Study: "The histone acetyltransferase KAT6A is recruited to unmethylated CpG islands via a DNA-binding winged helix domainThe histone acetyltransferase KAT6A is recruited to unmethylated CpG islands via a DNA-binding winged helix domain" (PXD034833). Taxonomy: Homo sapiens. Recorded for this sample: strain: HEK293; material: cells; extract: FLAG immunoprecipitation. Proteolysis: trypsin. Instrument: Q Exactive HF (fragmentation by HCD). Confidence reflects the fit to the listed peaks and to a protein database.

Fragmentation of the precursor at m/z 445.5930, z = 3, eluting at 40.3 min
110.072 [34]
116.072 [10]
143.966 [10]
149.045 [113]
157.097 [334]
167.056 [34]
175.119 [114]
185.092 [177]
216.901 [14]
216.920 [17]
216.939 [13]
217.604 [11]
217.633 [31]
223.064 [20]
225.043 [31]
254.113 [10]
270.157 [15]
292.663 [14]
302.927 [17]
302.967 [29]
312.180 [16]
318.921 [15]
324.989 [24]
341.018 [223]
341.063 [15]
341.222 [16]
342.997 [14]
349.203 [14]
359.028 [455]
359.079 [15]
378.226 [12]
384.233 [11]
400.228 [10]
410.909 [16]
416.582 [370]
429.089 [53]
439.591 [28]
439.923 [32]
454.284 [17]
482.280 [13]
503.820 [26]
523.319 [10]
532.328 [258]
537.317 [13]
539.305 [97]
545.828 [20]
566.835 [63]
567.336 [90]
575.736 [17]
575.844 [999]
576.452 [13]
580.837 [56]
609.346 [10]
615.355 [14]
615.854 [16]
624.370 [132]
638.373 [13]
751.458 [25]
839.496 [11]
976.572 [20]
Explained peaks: immonium H 110.072; a2 157.097; y1 175.119; b2 185.092; b3-18 254.113; y5^2 270.157; b6^2 292.663; y2 312.180; b7^2 349.203; y11^3 384.233; SGVR internal 400.228; y12^3 416.582; prec-18^3 439.591; prec-17^3 439.923; y8^2 454.284; y4 482.280; y9^2 503.820; y10^2 532.328; y5 539.305; y11-18^2 566.835; y11-17^2 567.336; y11^2 575.844; b12^2 580.837; y12-17^2 615.854; y12^2 624.370; y6 638.373; y7 751.458
Putative peptide: SPSGVRLVGGLHR (almost certain)
Modifications: none
Molecular formula: C57H99N21O16
Intensity explained: 69%
Protein: CD5 antigen-like (CD5L, O43866)
Organism: Homo sapiens
Observed mass: 1333.757 Da
Peptide ends: one end was not made by the enzyme